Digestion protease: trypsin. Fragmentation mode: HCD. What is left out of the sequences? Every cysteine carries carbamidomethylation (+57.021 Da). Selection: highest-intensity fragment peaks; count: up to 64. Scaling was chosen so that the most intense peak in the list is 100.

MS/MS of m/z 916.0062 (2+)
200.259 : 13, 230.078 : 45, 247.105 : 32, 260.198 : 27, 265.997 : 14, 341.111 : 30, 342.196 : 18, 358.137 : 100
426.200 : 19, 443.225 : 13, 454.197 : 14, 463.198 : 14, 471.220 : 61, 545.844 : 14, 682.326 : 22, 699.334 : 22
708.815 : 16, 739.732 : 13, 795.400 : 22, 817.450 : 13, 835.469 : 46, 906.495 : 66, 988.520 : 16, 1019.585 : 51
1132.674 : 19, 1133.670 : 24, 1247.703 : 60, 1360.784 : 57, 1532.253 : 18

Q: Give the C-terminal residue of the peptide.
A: Lysine, i.e. K.

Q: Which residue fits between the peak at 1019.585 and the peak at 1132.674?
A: The observed gap, 113.089, agrees with the residue mass of leucine or isoleucine (L/I), 113.084.

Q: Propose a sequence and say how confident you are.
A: DNQILDLIASNNFILK
Conf.: 99%

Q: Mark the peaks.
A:
y2 +LK 260.198
y7 835.469
y9 +IA 1019.585
y10 +L 1132.674
y11 +D 1247.703
y12 +L 1360.784
b2 +DN 230.078
b3 +Q 358.137
b4 +I 471.220
b6 +LD 699.334
b3-NH3 341.111
b4-NH3 454.197
a4 443.225
SNNF internal 463.198
y10+i 1133.670

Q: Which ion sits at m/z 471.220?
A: At m/z 471.220 the ion is b4, which denotes the first 4 residues (DNQI), charge 1+.